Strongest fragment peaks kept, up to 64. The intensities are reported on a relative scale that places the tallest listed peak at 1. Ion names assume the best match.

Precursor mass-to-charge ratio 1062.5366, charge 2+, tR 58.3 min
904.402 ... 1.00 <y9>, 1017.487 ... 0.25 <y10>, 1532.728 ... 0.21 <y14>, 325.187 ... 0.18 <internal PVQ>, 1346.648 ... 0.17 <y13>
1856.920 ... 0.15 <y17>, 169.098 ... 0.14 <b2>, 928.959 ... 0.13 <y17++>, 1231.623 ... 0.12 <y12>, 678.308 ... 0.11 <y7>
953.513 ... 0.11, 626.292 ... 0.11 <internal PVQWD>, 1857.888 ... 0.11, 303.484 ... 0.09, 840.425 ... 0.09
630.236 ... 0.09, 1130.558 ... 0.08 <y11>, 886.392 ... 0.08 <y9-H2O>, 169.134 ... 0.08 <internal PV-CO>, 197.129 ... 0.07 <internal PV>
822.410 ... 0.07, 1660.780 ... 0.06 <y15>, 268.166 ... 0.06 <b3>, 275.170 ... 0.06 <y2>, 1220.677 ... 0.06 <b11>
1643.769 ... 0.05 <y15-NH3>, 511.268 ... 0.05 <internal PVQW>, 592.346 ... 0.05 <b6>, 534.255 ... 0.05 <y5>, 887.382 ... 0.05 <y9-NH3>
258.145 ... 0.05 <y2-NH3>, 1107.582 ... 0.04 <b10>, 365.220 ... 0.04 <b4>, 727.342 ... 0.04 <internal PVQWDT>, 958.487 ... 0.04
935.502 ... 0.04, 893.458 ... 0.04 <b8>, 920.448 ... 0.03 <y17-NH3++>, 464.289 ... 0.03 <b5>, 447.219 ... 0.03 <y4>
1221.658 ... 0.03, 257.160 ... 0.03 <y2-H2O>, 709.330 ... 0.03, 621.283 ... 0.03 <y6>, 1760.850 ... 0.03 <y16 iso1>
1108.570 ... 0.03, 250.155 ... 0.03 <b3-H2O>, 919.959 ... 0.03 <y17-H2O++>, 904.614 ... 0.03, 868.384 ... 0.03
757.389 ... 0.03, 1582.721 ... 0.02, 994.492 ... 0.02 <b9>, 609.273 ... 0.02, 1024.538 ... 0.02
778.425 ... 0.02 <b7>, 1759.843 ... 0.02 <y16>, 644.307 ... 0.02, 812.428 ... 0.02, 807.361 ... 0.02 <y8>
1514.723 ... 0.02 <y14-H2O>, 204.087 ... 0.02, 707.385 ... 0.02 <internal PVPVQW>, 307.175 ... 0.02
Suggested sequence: APVPVQWDTLLPEGSSGDQK
Estimated confidence: very high, 99%
Other possibilities: none close
Mods: none; Elemental formula: C94H146N24O32; Theoretical neutral mass: 2123.0535 Da; Species: Drosophila melanogaster; Precursor neutral mass: 2123.059 Da; Order taken from the database: A1-P2, G17-D18, Q19-K20

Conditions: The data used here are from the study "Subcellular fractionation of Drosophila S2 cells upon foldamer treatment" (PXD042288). Origin (species): Drosophila melanogaster. Cells were separated with a subcellular protein fractionation kit with an adapted MNase step, then digested by iST with SP3. Peptides were run on nanoLC C18 with a 50-min gradient and DDA on a Q Exactive HF or Orbitrap Exploris 480. The sample: material: cultured cells; medium: Schneider's Drosophila medium; time: 48 h. Digest: trypsin. Acquired on Q Exactive HF with HCD.